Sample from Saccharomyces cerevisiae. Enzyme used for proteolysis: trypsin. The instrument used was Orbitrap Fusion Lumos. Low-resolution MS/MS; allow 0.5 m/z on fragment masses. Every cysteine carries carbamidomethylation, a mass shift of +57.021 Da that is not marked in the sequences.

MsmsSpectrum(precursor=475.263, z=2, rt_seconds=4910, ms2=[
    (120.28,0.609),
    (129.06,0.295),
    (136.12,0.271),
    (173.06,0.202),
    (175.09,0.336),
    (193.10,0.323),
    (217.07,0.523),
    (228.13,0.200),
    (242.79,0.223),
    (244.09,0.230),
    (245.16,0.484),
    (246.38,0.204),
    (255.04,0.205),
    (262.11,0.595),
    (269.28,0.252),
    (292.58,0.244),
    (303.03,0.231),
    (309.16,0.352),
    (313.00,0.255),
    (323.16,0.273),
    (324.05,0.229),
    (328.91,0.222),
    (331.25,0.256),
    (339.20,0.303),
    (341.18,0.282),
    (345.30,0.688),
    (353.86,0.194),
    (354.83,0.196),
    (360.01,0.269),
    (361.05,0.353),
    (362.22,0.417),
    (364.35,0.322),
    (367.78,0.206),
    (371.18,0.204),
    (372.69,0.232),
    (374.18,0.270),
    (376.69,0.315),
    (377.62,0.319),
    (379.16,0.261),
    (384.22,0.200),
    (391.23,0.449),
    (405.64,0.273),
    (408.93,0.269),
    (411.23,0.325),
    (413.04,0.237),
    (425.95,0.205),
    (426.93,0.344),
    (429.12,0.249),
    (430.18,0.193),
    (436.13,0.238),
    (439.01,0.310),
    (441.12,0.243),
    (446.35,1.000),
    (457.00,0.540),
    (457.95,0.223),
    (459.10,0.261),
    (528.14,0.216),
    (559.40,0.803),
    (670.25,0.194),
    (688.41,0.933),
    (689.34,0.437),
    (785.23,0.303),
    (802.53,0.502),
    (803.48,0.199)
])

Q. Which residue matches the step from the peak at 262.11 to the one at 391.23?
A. With a residue mass of 129.04, glutamate (E) matches the gap of 129.12.

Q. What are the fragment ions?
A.
m/z 175.09: y1 +R
m/z 345.30: y3 +GL
m/z 446.35: y4 +T
m/z 559.40: y5 +L
m/z 688.41: y6 +E
m/z 802.53: y7 +N
m/z 262.11: b2 +FN
m/z 391.23: b3 +E
m/z 244.09: b2-H2O
m/z 245.16: b2-NH3
m/z 374.18: b3-NH3
m/z 689.34: y6 isotope
m/z 803.48: y7 isotope

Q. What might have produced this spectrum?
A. FNELTGLR, probability 0.99

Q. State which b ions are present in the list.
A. b2 and b3.